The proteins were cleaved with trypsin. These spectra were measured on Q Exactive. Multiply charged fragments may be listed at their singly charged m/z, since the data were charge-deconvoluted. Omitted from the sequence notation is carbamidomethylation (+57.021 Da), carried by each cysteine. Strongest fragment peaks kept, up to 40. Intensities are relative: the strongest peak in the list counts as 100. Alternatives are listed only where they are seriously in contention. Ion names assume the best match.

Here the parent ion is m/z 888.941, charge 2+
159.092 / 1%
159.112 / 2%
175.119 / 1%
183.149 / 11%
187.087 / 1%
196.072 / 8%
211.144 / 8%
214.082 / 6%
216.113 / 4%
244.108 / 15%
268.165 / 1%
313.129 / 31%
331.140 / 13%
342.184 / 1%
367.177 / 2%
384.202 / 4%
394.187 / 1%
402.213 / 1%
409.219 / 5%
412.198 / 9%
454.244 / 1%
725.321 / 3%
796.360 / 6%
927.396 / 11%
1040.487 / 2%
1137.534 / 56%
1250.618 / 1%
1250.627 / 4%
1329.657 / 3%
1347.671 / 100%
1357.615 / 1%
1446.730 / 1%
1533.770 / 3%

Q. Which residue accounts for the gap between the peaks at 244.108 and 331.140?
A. Observed difference: 87.032. Matching residue: serine (S). Residue mass: 87.032.

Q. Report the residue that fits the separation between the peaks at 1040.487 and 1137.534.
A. The spacing of 97.047 matches proline (P), whose residue mass is 97.053.

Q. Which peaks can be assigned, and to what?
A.
159.092	immonium W
175.119	y1
183.149	int(PL-CO)
211.144	int(PL)
216.113	a2
244.108	b2
313.129	b3-H2O
331.140	b3
342.184	int(PIM)
409.219	y3
412.198	b4-H2O
725.321	y6
796.360	y7
927.396	y8
1040.487	y9
1137.534	y10
1250.618	y11
1329.657	y12-H2O
1347.671	y12
1446.730	y13
1533.770	y14

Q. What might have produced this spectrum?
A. GWSVPLPIMANSDFSR - 99%

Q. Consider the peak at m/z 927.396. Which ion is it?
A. The peak at m/z 927.396 comes from y8, that is, the last 8 residues (MANSDFSR), charge 1+.

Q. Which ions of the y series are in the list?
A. y1, y3, y6, y7, y8, y9, y10, y11, y12, y13 and y14.

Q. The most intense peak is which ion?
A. It is y12 at m/z 1347.671: the last 12 residues (PLPIMANSDFSR), charge 1+.